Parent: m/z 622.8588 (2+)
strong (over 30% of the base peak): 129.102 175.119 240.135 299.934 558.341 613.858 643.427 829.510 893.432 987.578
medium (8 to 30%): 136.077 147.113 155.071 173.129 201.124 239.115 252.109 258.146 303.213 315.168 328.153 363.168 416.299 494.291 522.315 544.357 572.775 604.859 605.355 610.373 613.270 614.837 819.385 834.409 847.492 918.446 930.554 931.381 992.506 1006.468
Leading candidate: EKGTWVQLKR (confidence 99%)
Theoretical neutral mass: 1243.7037 Da; Precursor mass error: -0.5 ppm; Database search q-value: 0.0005; Protein: Large ribosomal subunit protein eL21 (RPL21, P46778); Position in protein: 121-130; Organism: Homo sapiens; Neutral mass: 1243.703 Da; Residues whose order the peaks leave open: none
Fragment assignments:
mz,ion
175.119,y(1)
240.135,b(2)-H2O
258.146,b(2)
303.213,y(2)
315.168,b(3)
416.299,y(3)
494.291,y(8)^2
544.357,y(4)
558.341,y(9)^2
613.858,precursor-H2O^2
643.427,y(5)
829.510,y(6)
930.554,y(7)
987.578,y(8)

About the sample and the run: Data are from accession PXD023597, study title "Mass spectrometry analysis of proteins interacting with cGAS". The sample under study is from Homo sapiens. The study looks for proteins that associate with the DNA sensor cGAS. HEK293A cells expressing SFB-tagged cGAS or an empty vector, infected with HSV-1 or mock-infected, were used for S-protein pull-down followed by mass spectrometry. PCBP2 was then followed up as a negative regulator of cGAS activity. Recorded for this sample: strain: HEK293A; material: cell lysate immunoprecipitate; extract: S-protein agarose pull-down, SDS-PAGE gel slices, trypsin digest. enzyme=trypsin. MS2 spectra: HCD, acquired on LTQ Orbitrap Elite.